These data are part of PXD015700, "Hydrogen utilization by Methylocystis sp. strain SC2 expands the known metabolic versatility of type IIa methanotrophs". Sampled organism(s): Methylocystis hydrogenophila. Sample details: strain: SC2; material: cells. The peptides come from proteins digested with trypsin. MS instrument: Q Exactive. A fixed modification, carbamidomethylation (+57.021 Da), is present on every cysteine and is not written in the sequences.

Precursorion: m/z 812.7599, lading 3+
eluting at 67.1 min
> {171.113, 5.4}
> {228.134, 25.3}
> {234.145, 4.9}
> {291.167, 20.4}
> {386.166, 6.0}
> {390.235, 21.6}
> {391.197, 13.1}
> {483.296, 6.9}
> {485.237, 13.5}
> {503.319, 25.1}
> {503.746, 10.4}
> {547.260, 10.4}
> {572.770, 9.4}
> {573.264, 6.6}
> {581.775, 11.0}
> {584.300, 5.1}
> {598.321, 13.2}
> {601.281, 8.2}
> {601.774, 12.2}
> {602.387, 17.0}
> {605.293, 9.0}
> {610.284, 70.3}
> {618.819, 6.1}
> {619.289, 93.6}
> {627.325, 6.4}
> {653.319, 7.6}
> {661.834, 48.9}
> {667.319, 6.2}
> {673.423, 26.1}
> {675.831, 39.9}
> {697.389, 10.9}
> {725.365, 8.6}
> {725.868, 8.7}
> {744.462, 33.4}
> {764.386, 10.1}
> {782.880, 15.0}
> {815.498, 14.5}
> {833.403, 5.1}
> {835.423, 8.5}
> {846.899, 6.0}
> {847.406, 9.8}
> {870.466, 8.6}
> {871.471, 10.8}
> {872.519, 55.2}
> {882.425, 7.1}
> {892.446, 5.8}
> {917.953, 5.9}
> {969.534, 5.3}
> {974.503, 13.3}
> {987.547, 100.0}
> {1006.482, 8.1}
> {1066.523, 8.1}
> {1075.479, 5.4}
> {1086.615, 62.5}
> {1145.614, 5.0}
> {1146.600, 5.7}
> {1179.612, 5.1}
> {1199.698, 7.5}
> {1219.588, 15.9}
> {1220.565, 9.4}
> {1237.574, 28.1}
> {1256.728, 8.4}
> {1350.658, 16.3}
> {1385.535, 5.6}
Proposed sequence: LNYVHHAGNSSGIVDGAAAVLVGSK
Conf.: 99%
Molecular formula: C106H170N32O34
Order not fixed by the main ion series: L1-N2, V4-H5, S24-K25
Ions assigned:
y2: 234.15
y3: 291.17
y4: 390.24
y5: 503.32
y6: 602.39
y7: 673.42
y8: 744.46
y9: 815.50
y10: 872.52
y11: 987.55
y12: 1086.62
y13: 1199.70
y14: 1256.73
b2: 228.13
b3: 391.20
b5: 627.33
b6: 764.39
b7: 835.42
b8: 892.45
b9: 1006.48
b9++: 503.75
b10++: 547.26
b12: 1237.57
b12++: 619.29
b13: 1350.66
b13++: 675.83
b14++: 725.37
b15++: 782.88
b18++: 882.43
b19++: 917.95
y11-H2O: 969.53
b11-H2O++: 581.78
b12-H2O++: 610.28
b13-NH3++: 667.32
int(GI): 171.11
b14++ iso1: 725.87